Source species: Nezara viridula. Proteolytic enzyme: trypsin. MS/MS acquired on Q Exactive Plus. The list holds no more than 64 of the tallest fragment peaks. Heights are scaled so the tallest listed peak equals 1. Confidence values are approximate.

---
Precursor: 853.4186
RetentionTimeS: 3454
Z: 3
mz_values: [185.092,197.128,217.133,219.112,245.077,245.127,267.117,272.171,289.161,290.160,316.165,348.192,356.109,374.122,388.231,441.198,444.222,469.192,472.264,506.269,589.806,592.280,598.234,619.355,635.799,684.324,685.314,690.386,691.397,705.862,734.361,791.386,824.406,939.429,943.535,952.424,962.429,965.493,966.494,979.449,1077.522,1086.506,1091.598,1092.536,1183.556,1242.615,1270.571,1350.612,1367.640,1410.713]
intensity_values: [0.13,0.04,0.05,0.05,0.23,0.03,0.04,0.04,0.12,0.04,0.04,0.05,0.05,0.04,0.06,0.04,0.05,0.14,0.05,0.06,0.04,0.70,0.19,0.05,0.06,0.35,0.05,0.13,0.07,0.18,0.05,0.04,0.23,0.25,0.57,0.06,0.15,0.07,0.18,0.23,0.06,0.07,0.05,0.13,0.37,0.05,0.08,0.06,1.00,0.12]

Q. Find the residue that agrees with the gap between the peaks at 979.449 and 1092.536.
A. The match is leucine or isoleucine (L/I): gap 113.087, residue mass 113.084.

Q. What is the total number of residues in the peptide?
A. It contains 22 residues.

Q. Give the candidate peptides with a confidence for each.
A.
1. IAYIENSMGLVPSPFDC[Carbamidomethyl]YLVNR (99%)

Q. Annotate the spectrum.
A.
185.092  int. PS
197.128  int. VP
217.133  int. PF-CO
245.127  int. PF
289.161  y2
348.192  b3
388.231  y3
592.280  y9 2+
635.799  y10 2+
684.324  y11 2+
791.386  b7
824.406  y6
939.429  y7
962.429  b9-NH3
979.449  b9
1086.506  y8
1092.536  b10
1183.556  y9
1270.571  y10
1350.612  y11-NH3
1367.640  y11

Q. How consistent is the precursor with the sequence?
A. The calculated m/z comes out at 853.4188, for an error of -0.2 ppm.

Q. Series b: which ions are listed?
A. b3, b7, b9 and b10.